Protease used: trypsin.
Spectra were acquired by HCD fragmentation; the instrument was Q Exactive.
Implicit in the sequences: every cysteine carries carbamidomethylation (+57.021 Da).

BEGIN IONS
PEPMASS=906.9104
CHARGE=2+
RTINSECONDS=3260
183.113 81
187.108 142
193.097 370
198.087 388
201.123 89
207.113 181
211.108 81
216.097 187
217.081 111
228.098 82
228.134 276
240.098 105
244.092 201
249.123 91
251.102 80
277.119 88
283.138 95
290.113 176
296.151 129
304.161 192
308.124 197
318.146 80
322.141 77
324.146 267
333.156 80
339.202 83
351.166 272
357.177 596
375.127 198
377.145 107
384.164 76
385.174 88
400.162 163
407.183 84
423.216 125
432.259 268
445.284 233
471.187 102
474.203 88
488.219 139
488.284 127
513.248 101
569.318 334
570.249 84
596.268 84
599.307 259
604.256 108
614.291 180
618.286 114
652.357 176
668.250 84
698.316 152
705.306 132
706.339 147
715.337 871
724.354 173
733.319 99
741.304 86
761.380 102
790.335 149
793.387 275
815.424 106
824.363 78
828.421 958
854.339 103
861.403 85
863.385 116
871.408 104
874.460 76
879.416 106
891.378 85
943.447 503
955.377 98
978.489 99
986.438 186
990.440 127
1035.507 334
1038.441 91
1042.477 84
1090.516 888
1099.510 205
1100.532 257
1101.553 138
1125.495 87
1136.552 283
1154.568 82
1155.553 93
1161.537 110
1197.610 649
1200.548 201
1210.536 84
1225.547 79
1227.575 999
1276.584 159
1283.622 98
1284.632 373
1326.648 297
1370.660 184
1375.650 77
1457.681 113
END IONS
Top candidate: ASGYSFTGYYM(ox)HWVK (prob. 90%)
Mods: oxidation on M11
Formula: C86H113N19O23S
Precursor mass error: +4.7 ppm
Bonds covered: 6 of 14
Neutral mass: 1811.806 Da
Order not shown by the fragments: A1-G3, Y4-F6, T7-G8, Y10-M11, W13-K15
Assignments:
| m/z | ion |
|---|---|
| 432.26 | y3 |
| 569.32 | y4 |
| 879.42 | y6 |
| 1042.48 | y7 |
| 1200.55 | y9 |
| 216.10 | b3 |
| 652.36 | y5-CH4SO |
| 1035.51 | y8-CH4SO |
| 1136.55 | y9-CH4SO |
| 1283.62 | y10-CH4SO |
| 198.09 | b3-H2O |
Further peaks fit a co-eluting peptide: INEMVHFDLPGQEER (2+, m/z 907.43): b2 228.13, y2 304.16, b3 357.18, b4 488.22, y5 618.29, y6 715.34, y7 828.42, b7 871.41, y8 943.45, b8 986.44, y9 1090.52, y10 1227.58, y11 1326.65, y12 1457.68